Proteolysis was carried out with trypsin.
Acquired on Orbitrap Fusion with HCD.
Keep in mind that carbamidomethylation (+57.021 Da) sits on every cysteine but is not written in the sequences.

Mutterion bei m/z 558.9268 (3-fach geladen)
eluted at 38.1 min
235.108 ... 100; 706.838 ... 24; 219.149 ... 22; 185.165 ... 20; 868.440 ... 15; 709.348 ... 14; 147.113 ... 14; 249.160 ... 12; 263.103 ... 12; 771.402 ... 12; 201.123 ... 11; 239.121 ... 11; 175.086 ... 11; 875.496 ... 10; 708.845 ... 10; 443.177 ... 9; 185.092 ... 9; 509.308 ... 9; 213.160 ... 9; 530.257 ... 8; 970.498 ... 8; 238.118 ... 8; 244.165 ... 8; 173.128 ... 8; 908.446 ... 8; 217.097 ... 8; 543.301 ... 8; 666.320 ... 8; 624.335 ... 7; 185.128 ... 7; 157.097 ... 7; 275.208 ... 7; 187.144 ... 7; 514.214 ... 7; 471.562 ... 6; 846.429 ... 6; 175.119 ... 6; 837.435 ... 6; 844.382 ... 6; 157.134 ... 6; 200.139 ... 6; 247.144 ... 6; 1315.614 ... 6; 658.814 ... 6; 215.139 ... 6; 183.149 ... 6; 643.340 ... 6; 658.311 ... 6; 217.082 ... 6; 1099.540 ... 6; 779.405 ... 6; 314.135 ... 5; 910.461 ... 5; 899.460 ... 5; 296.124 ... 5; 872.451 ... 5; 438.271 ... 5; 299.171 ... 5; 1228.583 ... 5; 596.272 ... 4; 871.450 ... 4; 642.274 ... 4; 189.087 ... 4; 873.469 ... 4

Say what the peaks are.
235.108 a2 | 706.838 y12^2+ | 147.113 y1 | 263.103 b2 | 771.402 y6 | 443.177 int. PSEE | 509.308 y4 | 970.498 y8 | 624.335 y5 | 275.208 y2 | 514.214 int. PSEEA | 471.562 y12^3+ | 1315.614 y11 | 658.814 y11^2+ 13C | 658.311 y11^2+ | 1099.540 y9 | 314.135 int. PSE | 899.460 y7 | 296.124 int. PSE-H2O | 438.271 y3 | 1228.583 y10 | 642.274 int. PSEEAQ

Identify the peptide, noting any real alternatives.
#1 DFPSEEAQFDAYKK: secure